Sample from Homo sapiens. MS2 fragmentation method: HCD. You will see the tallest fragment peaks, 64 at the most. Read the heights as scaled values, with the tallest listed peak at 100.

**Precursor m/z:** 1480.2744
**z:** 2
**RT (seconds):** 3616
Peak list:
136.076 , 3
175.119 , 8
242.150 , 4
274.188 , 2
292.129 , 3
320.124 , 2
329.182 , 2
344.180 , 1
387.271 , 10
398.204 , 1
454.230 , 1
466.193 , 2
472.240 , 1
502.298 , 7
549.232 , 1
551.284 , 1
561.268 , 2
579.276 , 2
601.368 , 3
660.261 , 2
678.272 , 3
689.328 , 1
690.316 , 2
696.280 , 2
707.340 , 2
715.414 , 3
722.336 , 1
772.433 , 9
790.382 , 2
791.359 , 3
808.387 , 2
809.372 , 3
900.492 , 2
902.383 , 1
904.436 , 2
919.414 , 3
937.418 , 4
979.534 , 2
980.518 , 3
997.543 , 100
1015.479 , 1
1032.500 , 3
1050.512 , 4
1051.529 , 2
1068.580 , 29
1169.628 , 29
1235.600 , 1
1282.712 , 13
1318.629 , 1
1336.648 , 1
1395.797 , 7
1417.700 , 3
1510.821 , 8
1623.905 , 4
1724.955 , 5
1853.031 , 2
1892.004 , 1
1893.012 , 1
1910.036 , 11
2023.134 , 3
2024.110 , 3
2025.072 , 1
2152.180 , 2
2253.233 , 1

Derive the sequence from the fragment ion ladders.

Since the precursor at m/z 1480.2744 has charge 2+, its neutral mass is 2958.534 Da.

y ladder as read from the C-terminus, with water plus a proton (19.018) as the base:
y1 175.119: +156.101 = R
y2 274.188: +99.069 = V
y3 387.271: +113.083 = L/I
y4 502.298: +115.027 = D
y5 601.368: +99.070 = V
y6 715.414: +114.046 = N
y7 772.433: +57.019 = G
y8 900.492: +128.059 = Q
y9 997.543: +97.051 = P
y10 1068.580: +71.037 = A
y11 1169.628: +101.048 = T
y12 1282.712: +113.084 = L/I
y13 1395.797: +113.085 = L/I
y14 1510.821: +115.024 = D
y15 1623.905: +113.084 = L/I
y16 1724.955: +101.050 = T
y17 1853.031: +128.076 = Q
y18 1910.036: +57.005 = G
y19 2023.134: +113.098 = L/I
y20 2152.180: +129.046 = E
Interval from the last y ion to the full peptide (MH+): 807.36 = a gap of unknown composition

From the N-terminus, the b series, with one proton (1.007) as its origin:
b2 242.150: +241.143 = a gap (could be L/I + Q, in either order)
b3 329.182: +87.032 = S
b5 579.276: +250.094 = a gap (could be S + Y, in either order)
b6 707.340: +128.064 = Q
b7 808.387: +101.047 = T
b8 937.418: +129.031 = E
b9 1050.512: +113.094 = L/I
b11 1235.600: +185.088 = a gap (could be A + N, or G + Q, in either order)
b12 1336.648: +101.048 = T

The steps fix <241.143>S<250.094>QTELGQTLDLLTAPQGNVDLVR, where a mass stands for residues that they leave open. Leu and Ile weigh the same, so both are written L.

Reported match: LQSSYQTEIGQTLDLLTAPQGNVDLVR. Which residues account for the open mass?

241.143 Da is LQ, whose residues add up to 241.143.
250.094 Da is SY, whose residues add up to 250.095.
Whole peptide: calculated 2958.530 Da, measured 2958.534.

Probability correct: 0.99
Peaks accounted for:
175.119  y1+
274.188  y2+
387.271  y3+
502.298  y4+
601.368  y5+
715.414  y6+
772.433  y7+
900.492  y8+
997.543  y9+
1068.580  y10+
1169.628  y11+
1282.712  y12+
1395.797  y13+
1510.821  y14+
1623.905  y15+
1724.955  y16+
1853.031  y17+
1910.036  y18+
2023.134  y19+
2152.180  y20+
242.150  b2+
329.182  b3+
579.276  b5+
707.340  b6+
808.387  b7+
937.418  b8+
1050.512  b9+
1235.600  b11+
1336.648  b12+
979.534  y9-H2O+
980.518  y9-NH3+
1893.012  y18-NH3+
398.204  b4-H2O+
561.268  b5-H2O+
689.328  b6-H2O+
690.316  b6-NH3+
790.382  b7-H2O+
791.359  b7-NH3+
919.414  b8-H2O+
1032.500  b9-H2O+
1318.629  b12-H2O+
551.284  a5+
292.129  int. YQ
344.180  int. TEI
466.193  int. QSSY
472.240  int. QTEI
136.076  Imm-Y